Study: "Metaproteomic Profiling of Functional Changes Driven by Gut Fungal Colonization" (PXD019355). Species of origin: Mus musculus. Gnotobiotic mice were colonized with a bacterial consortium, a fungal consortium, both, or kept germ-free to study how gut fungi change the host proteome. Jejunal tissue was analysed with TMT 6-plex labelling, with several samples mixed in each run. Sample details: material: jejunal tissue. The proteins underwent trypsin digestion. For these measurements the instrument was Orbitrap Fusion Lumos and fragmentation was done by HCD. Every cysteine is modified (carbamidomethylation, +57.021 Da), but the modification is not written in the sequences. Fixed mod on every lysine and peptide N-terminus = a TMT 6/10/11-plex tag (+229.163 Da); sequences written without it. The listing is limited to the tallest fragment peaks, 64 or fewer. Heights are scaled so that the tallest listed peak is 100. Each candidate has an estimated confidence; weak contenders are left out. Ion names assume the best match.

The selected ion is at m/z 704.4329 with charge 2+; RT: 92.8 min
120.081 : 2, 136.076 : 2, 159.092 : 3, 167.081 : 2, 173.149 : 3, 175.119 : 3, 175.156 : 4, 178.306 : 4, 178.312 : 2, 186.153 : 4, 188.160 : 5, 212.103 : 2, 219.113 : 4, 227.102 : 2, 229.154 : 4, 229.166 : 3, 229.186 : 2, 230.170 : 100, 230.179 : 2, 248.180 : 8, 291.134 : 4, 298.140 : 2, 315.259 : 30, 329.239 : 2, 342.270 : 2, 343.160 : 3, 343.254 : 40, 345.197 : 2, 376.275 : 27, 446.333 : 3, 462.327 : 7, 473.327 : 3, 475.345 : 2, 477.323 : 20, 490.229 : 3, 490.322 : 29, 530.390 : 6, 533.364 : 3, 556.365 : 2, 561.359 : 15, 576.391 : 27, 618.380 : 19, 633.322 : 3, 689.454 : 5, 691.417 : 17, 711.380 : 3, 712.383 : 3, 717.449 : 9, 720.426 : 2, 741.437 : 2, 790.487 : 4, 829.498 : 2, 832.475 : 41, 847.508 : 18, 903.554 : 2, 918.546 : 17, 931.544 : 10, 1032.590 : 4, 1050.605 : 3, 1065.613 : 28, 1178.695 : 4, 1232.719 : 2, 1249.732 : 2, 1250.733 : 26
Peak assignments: 376.275: y1 +K | 477.323: y2 +T | 576.391: y3 +V | 691.417: y4 +D | 790.487: y5 +V | 847.508: y6 +G | 918.546: y7 +A | 1065.613: y8 +F | 343.254: b1 +I | 490.322: b2 +F | 561.359: b3 +A | 618.380: b4 +G | 717.449: b5 +V | 832.475: b6 +D | 931.544: b7 +V | 1032.590: b8 +T | 829.498: y6-H2O | 315.259: a1 | 462.327: a2 | 533.364: a3 | 689.454: a5 | 903.554: a7 | 219.113: int FA | 343.160: int AGVD | 120.081: Imm-F | 230.170: whole tag
Rank 1: IFAGVDVTK (99%)
Mods: only the fixed ones
Chemical formula: C60[13C]8H112N12[15N]2O17
Precursor mass error: -1.9 ppm
Matched intensity: 78%
Bond coverage: 8 of 8
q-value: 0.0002
Neutral mass: 1406.851 Da
Order not shown by the fragments: none